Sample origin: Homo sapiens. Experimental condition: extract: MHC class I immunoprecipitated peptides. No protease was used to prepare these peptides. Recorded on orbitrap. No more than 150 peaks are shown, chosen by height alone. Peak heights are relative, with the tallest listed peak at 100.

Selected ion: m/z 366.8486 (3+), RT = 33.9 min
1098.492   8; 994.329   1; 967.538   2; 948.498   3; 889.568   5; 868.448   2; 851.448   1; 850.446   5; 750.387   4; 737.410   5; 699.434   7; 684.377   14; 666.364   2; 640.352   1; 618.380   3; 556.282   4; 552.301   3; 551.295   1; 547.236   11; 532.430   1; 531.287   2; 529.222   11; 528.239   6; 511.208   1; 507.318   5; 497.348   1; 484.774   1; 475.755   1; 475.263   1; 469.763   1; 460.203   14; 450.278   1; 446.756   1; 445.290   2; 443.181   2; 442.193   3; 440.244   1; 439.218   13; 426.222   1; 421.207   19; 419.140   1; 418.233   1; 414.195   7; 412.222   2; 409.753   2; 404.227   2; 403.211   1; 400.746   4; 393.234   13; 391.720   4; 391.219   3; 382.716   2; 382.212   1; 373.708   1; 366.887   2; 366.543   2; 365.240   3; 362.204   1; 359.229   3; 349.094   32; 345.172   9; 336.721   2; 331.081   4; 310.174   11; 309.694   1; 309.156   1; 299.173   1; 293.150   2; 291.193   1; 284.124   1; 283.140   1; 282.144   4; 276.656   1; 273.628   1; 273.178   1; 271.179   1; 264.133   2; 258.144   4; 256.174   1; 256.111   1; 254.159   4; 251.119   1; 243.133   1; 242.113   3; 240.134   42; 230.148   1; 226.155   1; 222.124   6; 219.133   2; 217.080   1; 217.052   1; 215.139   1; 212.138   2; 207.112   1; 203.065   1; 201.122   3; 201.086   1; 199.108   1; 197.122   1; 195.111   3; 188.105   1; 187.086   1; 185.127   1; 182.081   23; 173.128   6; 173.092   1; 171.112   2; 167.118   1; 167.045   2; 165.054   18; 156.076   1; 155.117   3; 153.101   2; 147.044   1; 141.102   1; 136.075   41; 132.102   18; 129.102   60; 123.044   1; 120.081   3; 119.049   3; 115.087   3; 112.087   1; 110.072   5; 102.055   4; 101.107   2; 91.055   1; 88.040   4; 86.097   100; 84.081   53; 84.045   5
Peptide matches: {"KTDDSLEKY": "very strong"}
Theoretical neutral mass: 1097.5241 Da
Precursor mass error: -0.1 ppm
Taxon: Homo sapiens
Precursor neutral mass: 1097.524 Da
Residues the ladder does not order: K1-T2
Ions assigned:
| m/z | ion |
|---|---|
| 182.081 | y1 |
| 310.174 | y2 |
| 439.218 | y3 |
| 552.301 | y4 |
| 276.656 | y4^2 |
| 230.148 | b2 |
| 345.172 | b3 |
| 173.092 | b3^2 |
| 460.203 | b4 |
| 547.236 | b5 |
| 293.150 | y2-17 |
| 421.207 | y3-18 |
| 212.138 | b2-18 |
| 442.193 | b4-18 |
| 443.181 | b4-17 |
| 529.222 | b5-18 |
| 101.107 | a1 |
| 419.140 | internal-TDDS |
| 84.045 | Imm-E-18 |
| 84.081 | Imm-K-17 |
| 86.097 | Imm-L/I |
| 88.040 | Imm-D |
| 102.055 | Imm-E |
| 136.075 | Imm-Y |